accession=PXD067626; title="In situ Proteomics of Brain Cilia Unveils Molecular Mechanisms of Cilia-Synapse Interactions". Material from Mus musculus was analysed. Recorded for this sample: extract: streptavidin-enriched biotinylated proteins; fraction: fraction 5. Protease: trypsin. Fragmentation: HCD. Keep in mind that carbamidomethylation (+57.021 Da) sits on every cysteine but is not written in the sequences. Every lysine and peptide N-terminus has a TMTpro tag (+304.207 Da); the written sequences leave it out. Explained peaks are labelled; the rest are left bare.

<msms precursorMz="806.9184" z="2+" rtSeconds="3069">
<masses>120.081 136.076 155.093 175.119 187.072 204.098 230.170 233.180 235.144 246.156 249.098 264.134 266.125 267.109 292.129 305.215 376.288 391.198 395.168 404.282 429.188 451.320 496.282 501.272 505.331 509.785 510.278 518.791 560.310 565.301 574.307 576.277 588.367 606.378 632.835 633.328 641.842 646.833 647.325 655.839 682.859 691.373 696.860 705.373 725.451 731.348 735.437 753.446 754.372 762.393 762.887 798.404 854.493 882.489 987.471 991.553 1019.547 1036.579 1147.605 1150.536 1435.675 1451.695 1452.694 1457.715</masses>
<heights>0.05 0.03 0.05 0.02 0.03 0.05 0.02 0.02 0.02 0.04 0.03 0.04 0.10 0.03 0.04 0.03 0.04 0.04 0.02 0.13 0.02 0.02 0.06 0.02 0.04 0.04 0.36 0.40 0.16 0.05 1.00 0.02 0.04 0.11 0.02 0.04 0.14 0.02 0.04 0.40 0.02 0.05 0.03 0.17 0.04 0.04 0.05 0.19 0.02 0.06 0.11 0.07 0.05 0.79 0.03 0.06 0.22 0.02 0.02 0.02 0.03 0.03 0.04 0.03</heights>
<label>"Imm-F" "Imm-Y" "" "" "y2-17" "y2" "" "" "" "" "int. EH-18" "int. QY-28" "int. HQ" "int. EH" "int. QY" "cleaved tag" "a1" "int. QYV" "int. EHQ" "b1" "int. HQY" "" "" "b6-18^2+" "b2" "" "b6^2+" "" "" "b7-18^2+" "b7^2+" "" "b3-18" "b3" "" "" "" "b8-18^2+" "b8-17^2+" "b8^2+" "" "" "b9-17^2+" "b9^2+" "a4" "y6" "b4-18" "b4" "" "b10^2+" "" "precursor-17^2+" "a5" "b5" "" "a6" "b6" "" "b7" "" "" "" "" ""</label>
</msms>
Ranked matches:
1. VTTFEHQYVNA: firm, 99%
Elemental formula: C67[13C]7H110N16[15N]2O22
Calculated mass: 1611.8218 Da
Precursor error: +0.3 ppm
Organism: Mus musculus
Cleavage: one end was not made by the enzyme